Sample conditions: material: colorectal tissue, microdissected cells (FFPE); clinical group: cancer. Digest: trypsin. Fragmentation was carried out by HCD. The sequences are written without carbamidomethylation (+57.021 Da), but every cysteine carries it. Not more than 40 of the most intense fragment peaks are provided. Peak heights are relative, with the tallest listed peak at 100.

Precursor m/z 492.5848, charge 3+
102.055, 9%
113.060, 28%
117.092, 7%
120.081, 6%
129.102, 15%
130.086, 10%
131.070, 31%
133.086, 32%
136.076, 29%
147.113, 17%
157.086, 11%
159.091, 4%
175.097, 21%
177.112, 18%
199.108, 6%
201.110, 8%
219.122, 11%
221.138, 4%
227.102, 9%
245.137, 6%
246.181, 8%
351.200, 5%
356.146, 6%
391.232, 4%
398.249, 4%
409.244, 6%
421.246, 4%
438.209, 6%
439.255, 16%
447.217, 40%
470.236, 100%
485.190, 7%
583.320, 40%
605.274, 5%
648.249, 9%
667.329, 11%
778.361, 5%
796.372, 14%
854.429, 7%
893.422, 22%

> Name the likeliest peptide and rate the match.
RTPDLPEEEYVK 0.99

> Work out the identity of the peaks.
mz,ion
147.113,y1
246.181,y2
409.244,y3
667.329,y5
796.372,y6
893.422,y7
447.217,y7(2+)
470.236,b4
583.320,b5
129.102,y1-18
130.086,y1-17
391.232,y3-18
778.361,y6-18
438.209,y7-18(2+)
199.108,internal TP
227.102,internal PE
356.146,internal PEE
485.190,internal PEEE
648.249,internal PEEEY
102.055,imm E
136.076,imm Y

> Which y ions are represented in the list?
y1, y2, y3, y5, y6 and y7.